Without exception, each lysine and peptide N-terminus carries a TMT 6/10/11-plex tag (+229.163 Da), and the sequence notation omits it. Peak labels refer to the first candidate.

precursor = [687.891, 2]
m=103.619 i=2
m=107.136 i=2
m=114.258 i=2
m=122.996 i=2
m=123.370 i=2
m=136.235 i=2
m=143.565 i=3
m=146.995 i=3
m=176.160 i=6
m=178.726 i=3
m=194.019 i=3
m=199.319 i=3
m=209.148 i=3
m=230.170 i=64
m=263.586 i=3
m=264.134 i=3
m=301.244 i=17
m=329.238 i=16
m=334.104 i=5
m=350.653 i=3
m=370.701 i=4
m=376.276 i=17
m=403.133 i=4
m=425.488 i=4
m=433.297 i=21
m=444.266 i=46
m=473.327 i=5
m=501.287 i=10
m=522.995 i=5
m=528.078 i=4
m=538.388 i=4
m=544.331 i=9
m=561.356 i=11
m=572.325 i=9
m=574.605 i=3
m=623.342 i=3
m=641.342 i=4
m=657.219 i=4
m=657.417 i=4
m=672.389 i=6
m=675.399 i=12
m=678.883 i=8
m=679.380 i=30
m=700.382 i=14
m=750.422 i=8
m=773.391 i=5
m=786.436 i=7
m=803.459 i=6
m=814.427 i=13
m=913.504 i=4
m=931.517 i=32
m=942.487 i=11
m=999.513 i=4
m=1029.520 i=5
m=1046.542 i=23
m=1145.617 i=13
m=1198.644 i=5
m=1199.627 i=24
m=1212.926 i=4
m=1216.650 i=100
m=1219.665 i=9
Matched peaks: {"376.276": "y1", "433.297": "y2", "561.356": "y3", "675.399": "y4", "803.459": "y5", "931.517": "y7", "1046.542": "y8", "329.238": "b1", "444.266": "b2", "501.287": "b3", "572.325": "b4", "700.382": "b5", "814.427": "b6", "942.487": "b7", "999.513": "b8", "544.331": "y3-NH3", "786.436": "y5-NH3", "1029.520": "y8-NH3", "301.244": "a1", "672.389": "a5", "678.883": "precursor-H2O^2", "679.380": "precursor-NH3^2", "230.170": "cleaved tag"}
Peptide: VDGAQNQGK (99%)
Modified residues: only the fixed ones
Elemental formula: C52[13C]8H101N15[15N]2O19
Bond coverage: 8 of 8
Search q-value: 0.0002
Measured neutral mass: 1373.767 Da
Order not fixed by the main ion series: none

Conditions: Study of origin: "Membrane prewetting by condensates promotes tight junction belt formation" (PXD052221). Organism: Canis lupus familiaris. Sample conditions: strain: MDCK-II. Protein cleavage by trypsin. The mass spectrometer was Orbitrap Fusion Lumos.